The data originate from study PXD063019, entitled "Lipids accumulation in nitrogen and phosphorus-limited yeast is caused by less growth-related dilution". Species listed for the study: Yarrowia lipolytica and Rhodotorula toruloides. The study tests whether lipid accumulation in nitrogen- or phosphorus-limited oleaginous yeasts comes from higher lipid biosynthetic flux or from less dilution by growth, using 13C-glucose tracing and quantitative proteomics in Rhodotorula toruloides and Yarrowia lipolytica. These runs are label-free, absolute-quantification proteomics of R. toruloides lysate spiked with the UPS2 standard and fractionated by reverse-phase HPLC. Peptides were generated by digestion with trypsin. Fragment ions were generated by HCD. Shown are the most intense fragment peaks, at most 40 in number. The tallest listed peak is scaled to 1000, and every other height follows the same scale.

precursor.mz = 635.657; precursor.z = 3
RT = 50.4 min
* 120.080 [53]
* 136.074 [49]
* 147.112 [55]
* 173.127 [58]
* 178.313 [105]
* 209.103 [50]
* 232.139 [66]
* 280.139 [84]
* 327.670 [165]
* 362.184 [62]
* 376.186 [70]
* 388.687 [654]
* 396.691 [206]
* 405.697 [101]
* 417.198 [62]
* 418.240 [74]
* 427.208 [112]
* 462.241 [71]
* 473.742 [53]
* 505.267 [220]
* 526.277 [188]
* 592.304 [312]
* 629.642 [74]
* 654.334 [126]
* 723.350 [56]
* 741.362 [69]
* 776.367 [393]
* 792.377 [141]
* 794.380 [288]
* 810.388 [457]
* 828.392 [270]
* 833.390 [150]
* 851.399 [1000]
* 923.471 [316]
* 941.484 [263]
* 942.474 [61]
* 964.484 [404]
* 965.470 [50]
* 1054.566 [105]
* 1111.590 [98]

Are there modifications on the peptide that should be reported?
Yes, it bears oxidation on W12.

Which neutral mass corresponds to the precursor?
1903.949 Da, from (m/z − 1.00728) × 3.

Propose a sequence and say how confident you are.
AHAFVQSSIIGW(ox)SSSVGR
Match probability: 0.90

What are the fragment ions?
m/z 120.080: imm F
m/z 209.103: b2
m/z 232.139: y2
m/z 280.139: b3
m/z 327.670: b6^2+
m/z 362.184: b7-H2O^2+
m/z 388.687: y7-H2O^2+
m/z 405.697: b8-H2O^2+
m/z 417.198: y8-H2O^2+
m/z 418.240: y4
m/z 427.208: b4
m/z 462.241: b9-H2O^2+
m/z 473.742: y9-H2O^2+
m/z 505.267: y5
m/z 526.277: b5
m/z 592.304: y6
m/z 654.334: b6
m/z 723.350: b7-H2O
m/z 741.362: b7
m/z 776.367: y7-H2O
m/z 794.380: y7
m/z 810.388: b8-H2O
m/z 828.392: b8
m/z 833.390: y8-H2O
m/z 851.399: y8
m/z 923.471: b9-H2O
m/z 941.484: b9
m/z 964.484: y9
m/z 1054.566: b10
m/z 1111.590: b11

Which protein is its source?
mannose-1-phosphate guanylyltransferase (FGENESH: predicted gene_6.417, A0A061AYE4, Rhodotorula toruloides), residues 307 to 324.

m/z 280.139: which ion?
It is b3 at m/z 280.139: the first 3 residues (AHA), charge 1+.